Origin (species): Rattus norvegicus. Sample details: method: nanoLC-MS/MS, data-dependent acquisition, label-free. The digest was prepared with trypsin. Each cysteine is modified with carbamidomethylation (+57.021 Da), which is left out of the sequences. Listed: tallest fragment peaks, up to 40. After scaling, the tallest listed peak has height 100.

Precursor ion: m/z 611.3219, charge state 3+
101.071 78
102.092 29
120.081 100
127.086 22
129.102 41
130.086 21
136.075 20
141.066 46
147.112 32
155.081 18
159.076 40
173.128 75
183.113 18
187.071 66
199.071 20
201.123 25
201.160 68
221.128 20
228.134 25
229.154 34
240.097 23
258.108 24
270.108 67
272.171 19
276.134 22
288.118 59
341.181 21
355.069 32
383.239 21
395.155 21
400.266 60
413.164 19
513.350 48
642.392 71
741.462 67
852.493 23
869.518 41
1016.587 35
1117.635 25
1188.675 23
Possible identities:
1. ADTVQEATFQVELPRK - confident
Calculated monoisotopic mass: 1830.9476 Da | Explained intensity: 74% | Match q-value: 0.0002 | Observed mass: 1830.944 Da
Assignments: 147.11 y1; 400.27 y3; 513.35 y4; 642.39 y5; 741.46 y6; 869.52 y7; 1016.59 y8; 1117.64 y9; 1188.68 y10; 187.07 b2; 288.12 b3; 129.10 y1-18; 130.09 y1-17; 383.24 y3-17; 852.49 y7-17; 270.11 b3-18; 159.08 a2; 173.13 int TV-28; 183.11 int TV-18; 201.12 int TV; 228.13 int VQ; 240.10 int QE-18; 258.11 int QE; 276.13 int FQ; 101.07 imm Q; 120.08 imm F